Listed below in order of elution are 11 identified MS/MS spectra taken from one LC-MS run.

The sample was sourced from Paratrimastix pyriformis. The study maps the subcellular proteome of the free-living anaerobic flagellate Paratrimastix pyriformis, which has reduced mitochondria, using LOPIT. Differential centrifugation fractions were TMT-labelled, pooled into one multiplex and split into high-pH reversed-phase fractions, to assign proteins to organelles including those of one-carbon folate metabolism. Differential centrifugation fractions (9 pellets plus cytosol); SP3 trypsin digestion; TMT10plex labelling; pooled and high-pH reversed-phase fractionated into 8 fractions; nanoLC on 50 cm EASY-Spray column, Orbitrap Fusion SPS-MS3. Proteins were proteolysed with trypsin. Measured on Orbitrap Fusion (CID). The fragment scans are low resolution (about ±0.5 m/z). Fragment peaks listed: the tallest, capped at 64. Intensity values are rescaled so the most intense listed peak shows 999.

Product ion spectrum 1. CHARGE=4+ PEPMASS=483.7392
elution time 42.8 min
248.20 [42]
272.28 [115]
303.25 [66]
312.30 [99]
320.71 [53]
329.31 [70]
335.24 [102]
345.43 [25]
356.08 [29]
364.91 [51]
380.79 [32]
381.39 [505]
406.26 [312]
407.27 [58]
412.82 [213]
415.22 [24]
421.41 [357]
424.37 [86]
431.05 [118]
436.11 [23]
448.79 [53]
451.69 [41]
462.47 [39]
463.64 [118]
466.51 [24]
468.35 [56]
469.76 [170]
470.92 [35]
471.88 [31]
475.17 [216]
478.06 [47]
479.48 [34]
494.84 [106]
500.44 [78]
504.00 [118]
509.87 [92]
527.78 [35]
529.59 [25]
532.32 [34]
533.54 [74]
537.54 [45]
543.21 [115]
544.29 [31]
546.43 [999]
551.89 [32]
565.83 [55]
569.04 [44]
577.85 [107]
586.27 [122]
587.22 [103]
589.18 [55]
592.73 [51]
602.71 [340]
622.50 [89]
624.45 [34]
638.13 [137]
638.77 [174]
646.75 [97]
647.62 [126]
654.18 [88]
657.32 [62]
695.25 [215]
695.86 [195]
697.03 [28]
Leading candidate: (+229.16)-RYPDNTDLANHAC(+57.02)R
Conf.: 99%
Neutral mass: 1930.928 Da
Matched peaks:
* 335.24 = y2
* 406.26 = y3
* 543.21 = y4
* 272.28 = y4 2+
* 657.32 = y5
* 421.41 = y7 2+
* 586.27 = y10 2+
* 381.39 = b4 2+
* 546.43 = b7 2+
* 602.71 = b8 2+
* 638.77 = b9 2+
* 509.87 = b11 3+
* 407.27 = y3 M+1
* 544.29 = y4 M+1

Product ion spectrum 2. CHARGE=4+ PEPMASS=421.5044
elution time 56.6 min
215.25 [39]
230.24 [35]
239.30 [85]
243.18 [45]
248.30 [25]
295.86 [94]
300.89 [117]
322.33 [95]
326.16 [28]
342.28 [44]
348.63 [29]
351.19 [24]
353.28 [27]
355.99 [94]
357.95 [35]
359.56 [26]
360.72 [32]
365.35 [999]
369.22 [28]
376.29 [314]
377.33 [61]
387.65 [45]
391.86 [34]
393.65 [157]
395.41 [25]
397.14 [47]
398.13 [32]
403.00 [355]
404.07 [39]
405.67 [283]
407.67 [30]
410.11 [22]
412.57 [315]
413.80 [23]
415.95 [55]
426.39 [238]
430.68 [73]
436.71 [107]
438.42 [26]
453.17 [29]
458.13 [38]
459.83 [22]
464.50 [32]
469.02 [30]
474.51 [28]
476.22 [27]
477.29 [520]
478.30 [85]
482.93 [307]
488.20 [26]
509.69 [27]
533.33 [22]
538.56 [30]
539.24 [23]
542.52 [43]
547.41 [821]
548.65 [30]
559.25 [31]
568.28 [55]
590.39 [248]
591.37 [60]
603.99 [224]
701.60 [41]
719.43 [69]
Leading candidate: (+229.16)-RVDNHIEITK(+229.16)
Conf.: 99%
Neutral mass: 1681.988 Da
Matched peaks:
* 376.29 = y1
* 477.29 = y2
* 239.30 = y2 2+
* 590.39 = y3
* 295.86 = y3 2+
* 719.43 = y4
* 300.89 = b3 2+
* 426.39 = b5 2+
* 482.93 = b6 2+
* 322.33 = b6 3+
* 547.41 = b7 2+
* 365.35 = b7 3+
* 603.99 = b8 2+
* 403.00 = b8 3+
* 436.71 = b9 3+
* 377.33 = y1 M+1
* 478.30 = y2 M+1
* 591.37 = y3 M+1

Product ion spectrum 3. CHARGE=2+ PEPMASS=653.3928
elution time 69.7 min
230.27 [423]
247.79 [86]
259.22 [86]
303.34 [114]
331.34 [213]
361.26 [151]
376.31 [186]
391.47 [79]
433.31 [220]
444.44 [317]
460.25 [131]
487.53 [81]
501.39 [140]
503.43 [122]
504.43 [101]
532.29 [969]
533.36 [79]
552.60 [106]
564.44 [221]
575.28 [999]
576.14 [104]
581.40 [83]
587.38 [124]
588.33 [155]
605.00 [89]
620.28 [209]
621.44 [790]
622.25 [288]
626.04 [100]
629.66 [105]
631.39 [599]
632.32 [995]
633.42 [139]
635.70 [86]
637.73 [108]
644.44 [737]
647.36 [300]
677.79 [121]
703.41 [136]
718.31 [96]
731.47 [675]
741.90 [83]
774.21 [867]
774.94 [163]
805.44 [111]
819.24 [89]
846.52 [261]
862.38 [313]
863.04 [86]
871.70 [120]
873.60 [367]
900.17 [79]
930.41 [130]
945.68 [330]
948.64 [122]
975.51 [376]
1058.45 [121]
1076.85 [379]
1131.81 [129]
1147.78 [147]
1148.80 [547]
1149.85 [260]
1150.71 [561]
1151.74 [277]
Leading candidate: (+229.16)-TLGSADVGK(+229.16)
Conf.: 99%
Neutral mass: 1304.771 Da
Matched peaks:
* 376.31 = y1
* 433.31 = y2
* 532.29 = y3
* 647.36 = y4
* 718.31 = y5
* 805.44 = y6
* 862.38 = y7
* 975.51 = y8
* 331.34 = b1
* 444.44 = b2
* 501.39 = b3
* 588.33 = b4
* 774.21 = b6
* 873.60 = b7
* 930.41 = b8
* 303.34 = a1
* 644.44 = p-H2O 2+
* 533.36 = y3 M+1

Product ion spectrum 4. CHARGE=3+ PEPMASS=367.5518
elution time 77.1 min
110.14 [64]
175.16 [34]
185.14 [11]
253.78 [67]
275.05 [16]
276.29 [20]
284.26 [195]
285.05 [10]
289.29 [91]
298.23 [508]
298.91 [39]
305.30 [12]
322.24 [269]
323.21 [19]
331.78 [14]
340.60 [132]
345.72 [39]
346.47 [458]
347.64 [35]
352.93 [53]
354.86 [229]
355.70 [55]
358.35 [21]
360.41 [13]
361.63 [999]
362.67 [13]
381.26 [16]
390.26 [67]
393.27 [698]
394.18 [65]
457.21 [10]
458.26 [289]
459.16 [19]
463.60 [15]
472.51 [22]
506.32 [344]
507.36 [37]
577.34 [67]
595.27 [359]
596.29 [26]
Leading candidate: (+229.16)-LDHLAFR
Conf.: 99%
Neutral mass: 1099.634 Da
Matched peaks:
* 175.16 = y1
* 322.24 = y2
* 393.27 = y3
* 506.32 = y4
* 458.26 = b2
* 595.27 = b3
* 298.23 = b3 2+
* 354.86 = b4 2+
* 390.26 = b5 2+
* 577.34 = b3-H2O
* 289.29 = b3-H2O 2+
* 345.72 = b4-H2O 2+
* 361.63 = p-H2O 3+
* 110.14 = imm. H
* 394.18 = y3 M+1
* 459.16 = b2 M+1
* 507.36 = y4 M+1
* 596.29 = b3 M+1

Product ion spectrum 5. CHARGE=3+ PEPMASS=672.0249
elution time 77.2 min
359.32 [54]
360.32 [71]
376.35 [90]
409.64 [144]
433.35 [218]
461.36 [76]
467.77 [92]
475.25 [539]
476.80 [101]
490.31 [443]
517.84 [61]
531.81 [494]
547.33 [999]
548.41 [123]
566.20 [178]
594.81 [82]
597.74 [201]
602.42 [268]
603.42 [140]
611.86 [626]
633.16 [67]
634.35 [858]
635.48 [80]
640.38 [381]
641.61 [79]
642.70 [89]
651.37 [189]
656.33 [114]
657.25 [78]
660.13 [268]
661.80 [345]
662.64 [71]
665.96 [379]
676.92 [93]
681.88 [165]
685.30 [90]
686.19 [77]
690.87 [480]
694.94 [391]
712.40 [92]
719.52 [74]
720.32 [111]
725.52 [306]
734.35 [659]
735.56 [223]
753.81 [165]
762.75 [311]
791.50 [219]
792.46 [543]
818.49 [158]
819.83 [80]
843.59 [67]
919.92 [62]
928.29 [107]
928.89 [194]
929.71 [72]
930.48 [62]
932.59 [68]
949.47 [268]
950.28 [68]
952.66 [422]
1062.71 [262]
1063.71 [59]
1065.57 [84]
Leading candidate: (+229.16)-RGEFVMIC(+57.02)GTSGGGK(+229.16)
Conf.: 99%
Neutral mass: 2013.053 Da
Matched peaks:
* 376.35 = y1
* 433.35 = y2
* 490.31 = y3
* 547.33 = y4
* 634.35 = y5
* 792.46 = y7
* 476.80 = y8 2+
* 1065.57 = y9
* 719.52 = b4
* 360.32 = b4 2+
* 818.49 = b5
* 949.47 = b6
* 475.25 = b6 2+
* 1062.71 = b7
* 531.81 = b7 2+
* 611.86 = b8 2+
* 640.38 = b9 2+
* 690.87 = b10 2+
* 734.35 = b11 2+
* 762.75 = b12 2+
* 791.50 = b13 2+
* 819.83 = b14 2+
* 467.77 = y8-H2O 2+
* 932.59 = b6-NH3
* 681.88 = b10-H2O 2+
* 725.52 = b11-H2O 2+
* 665.96 = p-H2O 3+
* 548.41 = y4 M+1
* 635.48 = y5 M+1
* 950.28 = b6 M+1
* 1063.71 = b7 M+1

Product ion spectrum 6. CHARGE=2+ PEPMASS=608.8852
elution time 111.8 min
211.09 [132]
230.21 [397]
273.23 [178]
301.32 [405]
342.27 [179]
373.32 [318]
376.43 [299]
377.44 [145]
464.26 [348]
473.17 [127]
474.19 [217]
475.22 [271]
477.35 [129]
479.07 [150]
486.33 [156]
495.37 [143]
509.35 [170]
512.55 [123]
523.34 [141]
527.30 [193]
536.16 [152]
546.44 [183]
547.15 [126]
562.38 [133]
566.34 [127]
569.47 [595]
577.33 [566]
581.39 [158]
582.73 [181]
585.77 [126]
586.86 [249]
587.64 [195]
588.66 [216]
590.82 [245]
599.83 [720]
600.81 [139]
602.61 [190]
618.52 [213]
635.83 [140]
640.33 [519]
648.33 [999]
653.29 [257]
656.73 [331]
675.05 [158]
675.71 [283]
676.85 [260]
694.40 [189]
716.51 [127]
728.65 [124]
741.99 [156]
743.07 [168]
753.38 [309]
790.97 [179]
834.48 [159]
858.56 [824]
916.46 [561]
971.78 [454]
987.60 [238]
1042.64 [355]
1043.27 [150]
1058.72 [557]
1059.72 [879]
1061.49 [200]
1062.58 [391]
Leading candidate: (+229.16)-AYLAPLLAR
Conf.: 99%
Neutral mass: 1215.756 Da
Matched peaks:
* 569.47 = y5
* 640.33 = y6
* 753.38 = y7
* 916.46 = y8
* 301.32 = b1
* 464.26 = b2
* 577.33 = b3
* 648.33 = b4
* 858.56 = b6
* 971.78 = b7
* 1042.64 = b8
* 342.27 = y3-NH3
* 273.23 = a1
* 599.83 = p-H2O 2+

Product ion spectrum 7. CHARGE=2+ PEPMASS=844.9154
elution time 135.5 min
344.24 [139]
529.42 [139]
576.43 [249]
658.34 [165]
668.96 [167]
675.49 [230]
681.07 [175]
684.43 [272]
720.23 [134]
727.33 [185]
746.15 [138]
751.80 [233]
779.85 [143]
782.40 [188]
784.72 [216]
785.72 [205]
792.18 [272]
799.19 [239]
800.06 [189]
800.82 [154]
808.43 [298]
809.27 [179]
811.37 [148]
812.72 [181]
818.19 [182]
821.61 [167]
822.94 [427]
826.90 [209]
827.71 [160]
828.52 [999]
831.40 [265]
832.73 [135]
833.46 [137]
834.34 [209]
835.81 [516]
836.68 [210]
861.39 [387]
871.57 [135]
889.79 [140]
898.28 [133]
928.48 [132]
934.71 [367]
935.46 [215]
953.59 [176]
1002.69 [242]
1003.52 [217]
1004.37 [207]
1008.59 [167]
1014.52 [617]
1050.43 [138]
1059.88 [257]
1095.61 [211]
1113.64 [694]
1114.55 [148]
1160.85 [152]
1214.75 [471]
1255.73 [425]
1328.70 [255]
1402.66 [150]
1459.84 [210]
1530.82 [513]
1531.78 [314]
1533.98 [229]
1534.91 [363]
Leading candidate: (+229.16)-GFC(+57.02)SFWVTNWR
Conf.: 99%
Neutral mass: 1687.816 Da
Matched peaks:
* 675.49 = y5
* 861.39 = y6
* 1008.59 = y7
* 1095.61 = y8
* 1255.73 = y9
* 1402.66 = y10
* 828.52 = b5
* 1014.52 = b6
* 1113.64 = b7
* 1214.75 = b8
* 1328.70 = b9
* 576.43 = y4 or b3-H2O
* 835.81 = p-H2O 2+
* 1114.55 = b7 M+1

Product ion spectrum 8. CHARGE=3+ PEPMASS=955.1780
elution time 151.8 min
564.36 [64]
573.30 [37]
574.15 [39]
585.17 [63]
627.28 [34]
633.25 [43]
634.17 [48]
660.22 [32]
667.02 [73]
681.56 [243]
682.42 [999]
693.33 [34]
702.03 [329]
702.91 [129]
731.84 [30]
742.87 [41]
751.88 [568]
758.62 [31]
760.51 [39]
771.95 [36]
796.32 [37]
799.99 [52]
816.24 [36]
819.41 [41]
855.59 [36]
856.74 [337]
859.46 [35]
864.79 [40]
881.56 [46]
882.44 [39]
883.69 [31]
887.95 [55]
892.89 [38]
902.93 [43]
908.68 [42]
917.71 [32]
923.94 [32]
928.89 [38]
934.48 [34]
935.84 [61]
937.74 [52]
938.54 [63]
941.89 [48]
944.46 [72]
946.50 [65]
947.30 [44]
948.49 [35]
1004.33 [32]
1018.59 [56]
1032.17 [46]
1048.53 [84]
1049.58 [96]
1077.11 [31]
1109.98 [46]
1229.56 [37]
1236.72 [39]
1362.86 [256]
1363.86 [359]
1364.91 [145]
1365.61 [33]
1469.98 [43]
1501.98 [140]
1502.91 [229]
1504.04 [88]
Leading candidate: (+229.16)-TWTSIETPWAVPPPPGVASSVELGR
Conf.: 90%
Neutral mass: 2862.512 Da
Matched peaks:
* 917.71 = y9
* 1362.86 = y14
* 908.68 = y18 2+
* 1048.53 = b7
* 702.03 = b10 2+
* 1501.98 = b11
* 751.88 = b11 2+

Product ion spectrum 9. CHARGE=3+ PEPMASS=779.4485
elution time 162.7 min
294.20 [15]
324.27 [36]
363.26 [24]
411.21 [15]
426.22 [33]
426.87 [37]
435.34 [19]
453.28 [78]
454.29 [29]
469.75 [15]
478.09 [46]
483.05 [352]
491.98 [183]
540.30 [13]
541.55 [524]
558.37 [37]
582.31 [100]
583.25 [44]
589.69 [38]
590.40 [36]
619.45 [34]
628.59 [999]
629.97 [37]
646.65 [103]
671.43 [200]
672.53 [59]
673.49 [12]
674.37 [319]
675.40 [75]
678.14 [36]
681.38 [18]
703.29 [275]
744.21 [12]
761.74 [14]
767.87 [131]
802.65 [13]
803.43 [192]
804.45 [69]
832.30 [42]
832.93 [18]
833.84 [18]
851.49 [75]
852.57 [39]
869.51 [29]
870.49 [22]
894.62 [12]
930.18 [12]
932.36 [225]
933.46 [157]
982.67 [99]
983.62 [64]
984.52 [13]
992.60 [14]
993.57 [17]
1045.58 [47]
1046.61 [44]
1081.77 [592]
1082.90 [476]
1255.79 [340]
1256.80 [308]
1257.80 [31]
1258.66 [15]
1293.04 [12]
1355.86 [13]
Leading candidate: (+229.16)-QSLLPTLVPLLEEPVDSTR
Conf.: 99%
Neutral mass: 2335.324 Da
Matched peaks:
* 363.26 = y3
* 674.37 = y6
* 803.43 = y7
* 932.36 = y8
* 1045.58 = y9
* 1255.79 = y11
* 628.59 = y11 2+
* 678.14 = y12 2+
* 558.37 = b3
* 671.43 = b4
* 869.51 = b6
* 982.67 = b7
* 491.98 = b7 2+
* 541.55 = b8 2+
* 646.65 = b10 2+
* 703.29 = b11 2+
* 767.87 = b12 2+
* 832.30 = b13 2+
* 619.45 = y11-H2O 2+
* 851.49 = b6-H2O
* 1081.77 = b8 or b18 2+
* 672.53 = b4 M+1
* 675.40 = y6 M+1
* 804.45 = y7 M+1
* 933.46 = y8 M+1
* 983.62 = b7 M+1
* 1256.80 = y11 M+1

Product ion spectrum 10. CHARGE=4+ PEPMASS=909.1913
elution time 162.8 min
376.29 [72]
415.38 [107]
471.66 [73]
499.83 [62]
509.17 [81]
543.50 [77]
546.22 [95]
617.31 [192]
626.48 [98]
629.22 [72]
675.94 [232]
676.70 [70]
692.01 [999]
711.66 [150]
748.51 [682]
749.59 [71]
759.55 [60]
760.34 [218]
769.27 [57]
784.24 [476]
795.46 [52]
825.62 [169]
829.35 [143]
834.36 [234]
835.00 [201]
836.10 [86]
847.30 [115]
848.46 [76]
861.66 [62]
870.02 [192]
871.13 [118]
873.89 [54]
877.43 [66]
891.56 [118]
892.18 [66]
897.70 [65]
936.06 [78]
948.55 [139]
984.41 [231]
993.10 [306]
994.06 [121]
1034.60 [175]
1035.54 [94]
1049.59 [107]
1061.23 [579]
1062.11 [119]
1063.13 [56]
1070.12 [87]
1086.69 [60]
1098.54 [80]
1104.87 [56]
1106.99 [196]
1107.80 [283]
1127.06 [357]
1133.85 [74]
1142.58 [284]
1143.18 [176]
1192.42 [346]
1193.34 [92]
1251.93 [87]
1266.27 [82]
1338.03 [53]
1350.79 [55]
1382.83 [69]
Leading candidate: (+229.16)-GVQDMSLGSFVADLDMATALPGETPC(+57.02)VVC(+57.02)AHR
Conf.: 99%
Neutral mass: 3632.736 Da
Matched peaks:
* 499.83 = y8 2+
* 1382.83 = y12
* 692.01 = y12 2+
* 748.51 = y13 2+
* 784.24 = y14 2+
* 834.36 = y15 2+
* 870.02 = y16 2+
* 993.10 = y18 2+
* 1049.59 = y19 2+
* 1106.99 = y20 2+
* 1142.58 = y21 2+
* 1192.42 = y22 2+
* 892.18 = y25 3+
* 629.22 = b4
* 760.34 = b5
* 847.30 = b6
* 626.48 = b10 2+
* 1350.79 = b11
* 948.55 = b16 2+
* 1034.60 = b18 2+
* 1070.12 = b19 2+
* 1127.06 = b20 2+
* 829.35 = b6-H2O
* 1086.69 = b9-H2O
* 1061.23 = b19-H2O 2+
* 825.62 = b14 2+ or y15-H2O 2+
* 848.46 = b6 M+1

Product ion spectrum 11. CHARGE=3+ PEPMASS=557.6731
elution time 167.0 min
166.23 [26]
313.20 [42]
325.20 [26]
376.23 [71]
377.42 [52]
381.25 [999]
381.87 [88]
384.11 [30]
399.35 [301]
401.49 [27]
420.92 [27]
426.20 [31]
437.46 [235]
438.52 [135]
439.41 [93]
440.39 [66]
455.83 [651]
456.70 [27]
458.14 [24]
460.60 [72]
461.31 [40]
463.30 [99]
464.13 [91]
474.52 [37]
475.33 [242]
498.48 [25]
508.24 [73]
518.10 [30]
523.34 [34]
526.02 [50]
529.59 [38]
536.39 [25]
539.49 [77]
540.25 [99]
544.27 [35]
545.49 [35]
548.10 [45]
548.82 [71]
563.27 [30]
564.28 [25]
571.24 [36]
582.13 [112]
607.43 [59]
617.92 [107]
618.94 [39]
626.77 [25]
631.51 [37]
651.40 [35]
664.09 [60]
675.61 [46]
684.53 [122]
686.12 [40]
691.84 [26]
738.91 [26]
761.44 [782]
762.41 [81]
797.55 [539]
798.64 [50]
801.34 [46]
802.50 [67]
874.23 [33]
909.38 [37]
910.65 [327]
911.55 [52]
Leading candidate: (+229.16)-LDLIIIPGVAFDR
Conf.: 99%
Neutral mass: 1669.997 Da
Matched peaks:
* 508.24 = y4
* 761.44 = y7
* 381.25 = y7 2+
* 684.53 = b4
* 797.55 = b5
* 399.35 = b5 2+
* 910.65 = b6
* 455.83 = b6 2+
* 617.92 = b10 2+
* 762.41 = y7 M+1
* 798.64 = b5 M+1
* 911.55 = b6 M+1